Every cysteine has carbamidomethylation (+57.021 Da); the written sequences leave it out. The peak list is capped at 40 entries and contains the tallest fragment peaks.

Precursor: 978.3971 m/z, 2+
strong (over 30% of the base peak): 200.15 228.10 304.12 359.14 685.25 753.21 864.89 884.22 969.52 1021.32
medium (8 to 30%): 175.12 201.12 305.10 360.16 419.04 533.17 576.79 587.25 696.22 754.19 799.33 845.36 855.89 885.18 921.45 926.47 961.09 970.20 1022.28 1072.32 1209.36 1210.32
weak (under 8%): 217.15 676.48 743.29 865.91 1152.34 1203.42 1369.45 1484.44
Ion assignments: 175.12 y1+, 304.12 y2+, 419.04 y3+, 533.17 y4+, 696.22 y5+, 753.21 y6+, 884.22 y7+, 1021.32 y8+, 1152.34 y9+, 576.79 y9++, 1209.36 y10+, 1369.45 y11+, 685.25 y11++, 1484.44 y12+, 799.33 y13++, 864.89 y14++, 921.45 y15++, 228.10 b2+, 359.14 b3+, 587.25 b5+, 1072.32 b9+, 1203.42 b10+, 676.48 y11-H2O++, 855.89 y14-H2O++, 200.15 a2+, 969.52 parent-H2O++, 360.16 b3+ 13C, 754.19 y6+ 13C, 885.18 y7+ 13C, 1022.28 y8+ 13C, 1210.32 y10+ 13C
Likeliest peptide: NIMLDCGMHMGYNDER (confidence 0.99)
Theoretical neutral mass: 1954.7794 Da | Precursor error: +0.1 ppm | Source protein: Integrator complex subunit 11 (IntS11, Q9VAH9) | Species: Drosophila melanogaster | Precursor neutral mass: 1954.780 Da | Order taken from the database: none

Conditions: Organisms in this study: Drosophila melanogaster and Homo sapiens. Protein digestion was performed with trypsin. Source instrument: Orbitrap Fusion. Fragment m/z values are accurate only to about 0.5.